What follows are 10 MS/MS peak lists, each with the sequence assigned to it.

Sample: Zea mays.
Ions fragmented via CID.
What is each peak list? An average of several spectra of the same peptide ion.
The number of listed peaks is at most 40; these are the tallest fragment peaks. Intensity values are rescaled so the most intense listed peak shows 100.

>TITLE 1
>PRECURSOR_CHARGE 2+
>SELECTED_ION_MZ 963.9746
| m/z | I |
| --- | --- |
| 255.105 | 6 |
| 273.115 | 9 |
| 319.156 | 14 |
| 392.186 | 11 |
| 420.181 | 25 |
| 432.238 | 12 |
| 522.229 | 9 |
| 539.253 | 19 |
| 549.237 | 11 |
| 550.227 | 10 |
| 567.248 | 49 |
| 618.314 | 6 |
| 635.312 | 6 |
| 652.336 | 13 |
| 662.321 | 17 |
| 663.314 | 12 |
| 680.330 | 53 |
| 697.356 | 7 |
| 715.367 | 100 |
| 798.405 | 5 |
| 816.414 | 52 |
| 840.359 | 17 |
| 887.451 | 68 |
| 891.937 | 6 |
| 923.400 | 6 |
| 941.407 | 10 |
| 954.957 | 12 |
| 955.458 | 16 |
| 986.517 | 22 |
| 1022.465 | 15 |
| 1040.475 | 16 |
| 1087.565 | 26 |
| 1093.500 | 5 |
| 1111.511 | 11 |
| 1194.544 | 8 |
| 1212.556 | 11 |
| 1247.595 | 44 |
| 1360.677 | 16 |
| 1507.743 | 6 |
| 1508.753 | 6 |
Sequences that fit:
#1 GSQFFIC[Carbamidomethyl]TVATPWLDGK | 0.99
Calculated monoisotopic mass: 1925.9346 Da
What each peak is: b3-H2O (255.11), b3 (273.12), y3 (319.16), a4 (392.19), b4 (420.18), y4 (432.24), FIC[Carbamidomethyl]T internal (522.23), a5 (539.25), b5-H2O (549.24), b5-NH3 (550.23), b5 (567.25), y5 (618.31), a6 (652.34), b6-H2O (662.32), b6-H2O iso1 (663.31), b6 (680.33), y6-H2O (697.36), y6 (715.37), y7-H2O (798.41), y7 (816.41), b7 (840.36), y8 (887.45), y15^2+ (891.94), b8-H2O (923.40), b8 (941.41), prec-H2O^2+ (954.96), prec-NH3^2+ (955.46), y9 (986.52), b9-H2O (1022.47), b9 (1040.48), y10 (1087.57), b10-H2O (1093.50), b10 (1111.51), b11-H2O (1194.54), b11 (1212.56), y11 (1247.60), y12 (1360.68), y13 (1507.74), y13 iso1 (1508.75)

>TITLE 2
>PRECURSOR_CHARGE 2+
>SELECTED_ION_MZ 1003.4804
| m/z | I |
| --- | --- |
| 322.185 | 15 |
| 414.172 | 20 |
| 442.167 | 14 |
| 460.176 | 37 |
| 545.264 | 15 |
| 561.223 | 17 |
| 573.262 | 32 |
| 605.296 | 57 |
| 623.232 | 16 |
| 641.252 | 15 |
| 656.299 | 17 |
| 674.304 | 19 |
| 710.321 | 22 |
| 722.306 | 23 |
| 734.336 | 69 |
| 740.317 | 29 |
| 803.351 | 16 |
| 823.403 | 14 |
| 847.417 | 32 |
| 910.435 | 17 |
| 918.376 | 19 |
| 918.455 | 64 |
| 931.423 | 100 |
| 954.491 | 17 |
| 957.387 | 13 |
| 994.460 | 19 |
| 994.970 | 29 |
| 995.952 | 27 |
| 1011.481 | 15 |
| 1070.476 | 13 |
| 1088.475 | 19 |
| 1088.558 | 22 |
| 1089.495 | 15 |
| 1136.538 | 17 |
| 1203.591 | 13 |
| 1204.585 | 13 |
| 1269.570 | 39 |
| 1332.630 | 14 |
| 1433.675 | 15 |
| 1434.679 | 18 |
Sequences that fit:
#1 EC[Carbamidomethyl]GILTEDGIAIEGPEFR | 0.99
Calculated monoisotopic mass: 2004.9463 Da
What each peak is: y2 (322.19), b4-H2O (442.17), b4 (460.18), a5 (545.26), b5 (573.26), y5 (605.30), b6-H2O (656.30), b6 (674.30), y6 (734.34), b7 (803.35), y7 (847.42), b8 (918.38), y8 (918.46), b9-H2O (957.39), prec-H2O^2+ (994.46), prec-H2O^2+ iso1 (994.97), b10-H2O (1070.48), b10 (1088.48), y10 (1088.56), b10 iso1 (1089.50), y11 (1203.59), y11 iso1 (1204.59), y12 (1332.63), y13 (1433.68), y13 iso1 (1434.68)

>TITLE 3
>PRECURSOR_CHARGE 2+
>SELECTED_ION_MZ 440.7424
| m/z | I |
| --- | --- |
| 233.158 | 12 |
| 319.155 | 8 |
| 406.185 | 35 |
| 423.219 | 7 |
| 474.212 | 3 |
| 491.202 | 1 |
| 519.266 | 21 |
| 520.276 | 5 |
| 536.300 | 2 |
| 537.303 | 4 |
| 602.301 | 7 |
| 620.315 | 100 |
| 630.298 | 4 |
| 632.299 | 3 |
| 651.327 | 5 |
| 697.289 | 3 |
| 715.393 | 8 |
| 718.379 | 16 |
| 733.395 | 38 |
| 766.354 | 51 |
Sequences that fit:
#1 FLTLSGDK | 0.99
Calculated monoisotopic mass: 879.4702 Da
What each peak is: a2 (233.16), y3 (319.16), y4 (406.19), y5 (519.27), y5 iso1 (520.28), y6-H2O (602.30), y6 (620.32), y7 (733.40)

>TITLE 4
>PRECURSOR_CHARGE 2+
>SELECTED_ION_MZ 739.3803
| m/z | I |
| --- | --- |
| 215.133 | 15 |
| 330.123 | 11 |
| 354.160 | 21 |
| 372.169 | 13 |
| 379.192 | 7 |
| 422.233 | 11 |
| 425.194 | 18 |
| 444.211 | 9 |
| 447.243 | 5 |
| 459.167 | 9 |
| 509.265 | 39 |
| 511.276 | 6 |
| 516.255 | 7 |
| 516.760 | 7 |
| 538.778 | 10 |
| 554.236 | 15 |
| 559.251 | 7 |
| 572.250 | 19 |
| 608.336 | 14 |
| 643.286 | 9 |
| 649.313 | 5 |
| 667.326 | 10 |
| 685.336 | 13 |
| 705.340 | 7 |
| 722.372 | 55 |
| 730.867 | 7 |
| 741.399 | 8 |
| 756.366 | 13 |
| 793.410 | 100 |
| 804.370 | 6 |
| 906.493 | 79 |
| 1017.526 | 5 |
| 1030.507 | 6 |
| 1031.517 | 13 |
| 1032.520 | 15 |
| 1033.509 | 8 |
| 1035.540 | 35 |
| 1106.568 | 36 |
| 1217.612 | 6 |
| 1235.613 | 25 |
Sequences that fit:
#1 ELEAELANVSGFAK | 0.99
Calculated monoisotopic mass: 1476.7460 Da
What each peak is: a2 (215.13), EAE internal (330.12), b3-H2O (354.16), b3 (372.17), y4 (422.23), b4-H2O (425.19), y5 (509.27), b5-H2O (554.24), b5 (572.25), y6 (608.34), b6-H2O (667.33), b6 (685.34), y7-NH3 (705.34), y7 (722.37), prec-NH3^2+ (730.87), b7 (756.37), y8 (793.41), y9 (906.49), y10-H2O (1017.53), y10 (1035.54), y11 (1106.57), y12-H2O (1217.61), y12 (1235.61)

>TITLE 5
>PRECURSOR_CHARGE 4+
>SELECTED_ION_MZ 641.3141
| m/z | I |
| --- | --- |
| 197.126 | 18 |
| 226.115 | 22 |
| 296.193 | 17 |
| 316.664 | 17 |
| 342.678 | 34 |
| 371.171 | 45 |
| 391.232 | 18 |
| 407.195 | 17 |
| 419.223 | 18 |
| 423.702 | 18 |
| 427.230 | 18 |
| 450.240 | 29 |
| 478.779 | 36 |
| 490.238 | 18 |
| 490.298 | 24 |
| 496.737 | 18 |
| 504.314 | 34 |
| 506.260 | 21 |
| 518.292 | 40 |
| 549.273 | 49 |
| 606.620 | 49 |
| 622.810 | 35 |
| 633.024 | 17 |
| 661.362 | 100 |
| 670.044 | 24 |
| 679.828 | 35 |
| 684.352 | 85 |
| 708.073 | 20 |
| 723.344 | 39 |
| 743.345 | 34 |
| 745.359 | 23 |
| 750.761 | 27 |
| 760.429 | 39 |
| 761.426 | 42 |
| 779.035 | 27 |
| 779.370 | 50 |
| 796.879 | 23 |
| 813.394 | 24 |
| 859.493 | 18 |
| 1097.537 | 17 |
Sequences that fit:
#1 GGIPIC[Carbamidomethyl]FPQFSNFGNLEPHGFAR | 0.90
Calculated monoisotopic mass: 2561.2274 Da
What each peak is: y6^2+ (342.68), PIC[Carbamidomethyl] internal (371.17), y7^2+ (407.20), y4 (450.24), y10^2+ (549.27), y16^3+ (606.62), y11^2+ (622.81), y12^2+ (679.83), y6 (684.35), y13^2+ (723.34), PIC[Carbamidomethyl]FPQ internal (743.35), b7 (745.36), y20^3+ (779.04), y20^3+ iso1 (779.37), y14^2+ (796.88), y7 (813.39), y10 (1097.54)

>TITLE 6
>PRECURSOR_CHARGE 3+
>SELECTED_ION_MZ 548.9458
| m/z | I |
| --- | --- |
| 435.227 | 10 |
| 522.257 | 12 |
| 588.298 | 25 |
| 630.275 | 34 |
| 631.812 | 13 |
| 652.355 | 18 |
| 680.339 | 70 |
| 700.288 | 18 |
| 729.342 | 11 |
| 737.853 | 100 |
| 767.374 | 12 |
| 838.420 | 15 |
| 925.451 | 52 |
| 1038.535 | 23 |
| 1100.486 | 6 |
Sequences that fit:
#1 GIDPSHISADGTYALK | 0.99
Calculated monoisotopic mass: 1643.8155 Da
What each peak is: PSHI internal (435.23), PSHIS internal (522.26), y11^2+ (588.30), y12^2+ (631.81), y6 (652.36), y13^2+ (680.34), y14-NH3^2+ (729.34), y14^2+ (737.85), y7 (767.37), y8 (838.42), y9 (925.45), y10 (1038.54)

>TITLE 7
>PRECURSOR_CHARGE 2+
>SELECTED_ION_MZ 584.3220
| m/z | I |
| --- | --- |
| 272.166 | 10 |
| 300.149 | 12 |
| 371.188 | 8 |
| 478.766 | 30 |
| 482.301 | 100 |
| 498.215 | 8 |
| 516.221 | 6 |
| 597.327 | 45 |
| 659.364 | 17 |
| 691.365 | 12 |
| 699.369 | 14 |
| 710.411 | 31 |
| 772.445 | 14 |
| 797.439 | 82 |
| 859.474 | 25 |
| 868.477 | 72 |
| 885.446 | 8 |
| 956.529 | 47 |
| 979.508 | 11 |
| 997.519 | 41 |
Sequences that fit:
#1 GIEASLDPIPR | 0.99
Calculated monoisotopic mass: 1166.6295 Da
What each peak is: y2 (272.17), b3 (300.15), b4 (371.19), y4 (482.30), y5 (597.33), y6 (710.41), y7 (797.44), y8 (868.48), y9-H2O (979.51), y9 (997.52)

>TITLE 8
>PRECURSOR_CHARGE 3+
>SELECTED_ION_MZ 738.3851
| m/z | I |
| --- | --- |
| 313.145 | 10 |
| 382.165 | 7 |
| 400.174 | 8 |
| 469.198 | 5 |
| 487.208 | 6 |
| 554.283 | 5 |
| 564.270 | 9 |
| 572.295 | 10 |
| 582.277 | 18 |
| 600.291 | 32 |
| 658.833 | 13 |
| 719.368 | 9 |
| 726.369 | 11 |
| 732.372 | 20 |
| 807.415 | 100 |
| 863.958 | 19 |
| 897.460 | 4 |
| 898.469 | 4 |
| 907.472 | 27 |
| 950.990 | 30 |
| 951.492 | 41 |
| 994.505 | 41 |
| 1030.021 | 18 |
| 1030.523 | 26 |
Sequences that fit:
#1 GPASSSLPSLPNRPTSLTESSK | 0.90
Calculated monoisotopic mass: 2212.1335 Da
What each peak is: b4 (313.15), b5-H2O (382.17), b5 (400.17), b6-H2O (469.20), b6 (487.21), a7 (572.30), b7-H2O (582.28), b7 (600.29), y12^2+ (658.83), y21^3+ (719.37), prec-H2O^3+ (732.37), y15^2+ (807.42), y16^2+ (863.96), b10 (897.46), y17-H2O^2+ (898.47), y17^2+ (907.47), y18^2+ (950.99), y18^2+ iso1 (951.49), b11 (994.51), y20^2+ (1030.02), y20^2+ iso1 (1030.52)

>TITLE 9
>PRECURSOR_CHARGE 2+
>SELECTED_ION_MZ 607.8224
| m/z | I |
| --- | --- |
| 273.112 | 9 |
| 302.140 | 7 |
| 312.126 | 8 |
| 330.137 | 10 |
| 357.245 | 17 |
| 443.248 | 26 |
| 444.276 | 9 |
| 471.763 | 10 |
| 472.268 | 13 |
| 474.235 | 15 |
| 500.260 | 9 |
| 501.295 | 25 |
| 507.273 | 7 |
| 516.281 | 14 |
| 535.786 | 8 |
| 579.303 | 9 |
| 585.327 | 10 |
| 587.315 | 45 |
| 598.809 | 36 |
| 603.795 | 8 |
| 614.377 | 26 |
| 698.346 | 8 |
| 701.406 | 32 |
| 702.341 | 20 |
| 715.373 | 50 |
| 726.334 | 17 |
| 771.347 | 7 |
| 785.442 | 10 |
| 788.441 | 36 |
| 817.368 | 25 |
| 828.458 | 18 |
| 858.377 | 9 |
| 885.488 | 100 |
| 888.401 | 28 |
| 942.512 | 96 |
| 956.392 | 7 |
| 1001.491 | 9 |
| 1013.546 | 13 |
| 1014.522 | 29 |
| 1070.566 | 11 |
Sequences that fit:
#1 GSGAGPSSLGSPLK | 0.99
Calculated monoisotopic mass: 1213.6303 Da
What each peak is: b4 (273.11), a5 (302.14), b5-H2O (312.13), b5 (330.14), y3 (357.25), y9^2+ (443.25), y4 (444.28), y10^2+ (471.76), y5 (501.30), y11^2+ (507.27), y12^2+ (535.79), y13^2+ (579.30), prec-H2O^2+ (598.81), y6 (614.38), y7 (701.41), b10 (771.35), y8 (788.44), b11 (858.38), y9 (885.49), y10 (942.51), y11 (1013.55), y12 (1070.57)

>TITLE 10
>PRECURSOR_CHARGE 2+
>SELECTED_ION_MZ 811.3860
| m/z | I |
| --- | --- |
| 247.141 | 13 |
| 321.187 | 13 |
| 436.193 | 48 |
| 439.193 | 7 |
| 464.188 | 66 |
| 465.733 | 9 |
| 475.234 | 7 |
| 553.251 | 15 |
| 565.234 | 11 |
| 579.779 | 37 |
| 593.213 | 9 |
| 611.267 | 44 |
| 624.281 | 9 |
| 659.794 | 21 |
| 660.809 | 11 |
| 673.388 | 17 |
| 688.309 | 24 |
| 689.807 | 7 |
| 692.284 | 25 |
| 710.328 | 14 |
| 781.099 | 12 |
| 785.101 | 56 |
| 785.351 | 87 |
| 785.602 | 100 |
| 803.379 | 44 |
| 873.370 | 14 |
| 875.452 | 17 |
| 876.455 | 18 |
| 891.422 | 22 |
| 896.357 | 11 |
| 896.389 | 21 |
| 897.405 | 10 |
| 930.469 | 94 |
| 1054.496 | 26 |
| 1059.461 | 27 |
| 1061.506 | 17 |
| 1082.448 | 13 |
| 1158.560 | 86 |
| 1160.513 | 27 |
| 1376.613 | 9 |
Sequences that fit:
#1 FVGC[Carbamidomethyl]PMPC[Carbamidomethyl]GVQITR | 0.90
Calculated monoisotopic mass: 1620.7575 Da
What each peak is: b2 (247.14), a4 (436.19), b4 (464.19), y8^2+ (465.73), y10^2+ (579.78), y11^2+ (659.79), y6 (673.39), y12^2+ (688.31), b6 (692.28), y8 (930.47), y9 (1061.51), y10 (1158.56)